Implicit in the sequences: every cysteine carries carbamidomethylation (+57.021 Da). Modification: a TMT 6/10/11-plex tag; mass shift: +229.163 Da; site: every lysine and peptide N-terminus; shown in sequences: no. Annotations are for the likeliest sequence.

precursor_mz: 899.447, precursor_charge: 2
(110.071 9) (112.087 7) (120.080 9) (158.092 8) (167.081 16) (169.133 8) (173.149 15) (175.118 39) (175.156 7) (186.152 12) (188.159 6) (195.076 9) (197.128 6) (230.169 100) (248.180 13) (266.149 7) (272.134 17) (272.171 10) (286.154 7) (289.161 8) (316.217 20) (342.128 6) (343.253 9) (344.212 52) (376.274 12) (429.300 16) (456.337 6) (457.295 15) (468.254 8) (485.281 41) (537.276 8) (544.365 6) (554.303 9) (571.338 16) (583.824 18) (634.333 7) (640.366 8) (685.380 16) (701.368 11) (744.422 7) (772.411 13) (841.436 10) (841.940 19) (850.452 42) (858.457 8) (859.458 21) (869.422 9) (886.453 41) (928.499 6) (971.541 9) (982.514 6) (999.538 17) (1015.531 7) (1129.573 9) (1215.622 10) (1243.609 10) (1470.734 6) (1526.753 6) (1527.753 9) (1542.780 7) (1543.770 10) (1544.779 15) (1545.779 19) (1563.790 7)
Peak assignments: 175.12 y1+ +R, 289.16 y2+ +N, 485.28 y4+ +PV, 344.21 b1+ +N, 457.30 b2+ +L, 571.34 b3+ +N, 685.38 b4+ +N, 772.41 b5+ +S, 886.45 b6+ +N, 999.54 b7+ +L, 158.09 y1-NH3+, 272.13 y2-NH3+, 468.25 y4-NH3+, 701.37 y6-H3PO4+, 928.50 y8-H3PO4+, 1015.53 y9-H3PO4+, 1243.61 y11-H3PO4+, 869.42 b6-NH3+, 982.51 b7-NH3+, 1129.57 b8-NH3+, 1215.62 b9-H3PO4+, 316.22 a1+, 429.30 a2+, 744.42 a5+, 858.46 a6+, 971.54 a7+, 850.45 p-H3PO4++, 169.13 internal-PV-CO, 197.13 internal-PV, 112.09 imm R-NH3, 120.08 imm F, 230.17 whole tag
Interpretation: NLNNSNLFS(+79.97)PVNR (high)
Monoisotopic mass: 1796.8774 Da
Backbone bonds with an ion: 10 of 12
Residues whose order the peaks leave open: F8-S9, P10-V11

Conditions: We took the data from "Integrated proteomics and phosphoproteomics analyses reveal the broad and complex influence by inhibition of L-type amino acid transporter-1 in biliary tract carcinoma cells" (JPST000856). The sample was prepared from Homo sapiens. Sample details: strain: HuCCT1; material: biliary tract cancer cells; extract: IMAC phosphopeptide enrichment. Digestion of the proteins employed trypsin. Acquisition was done on Q Exactive.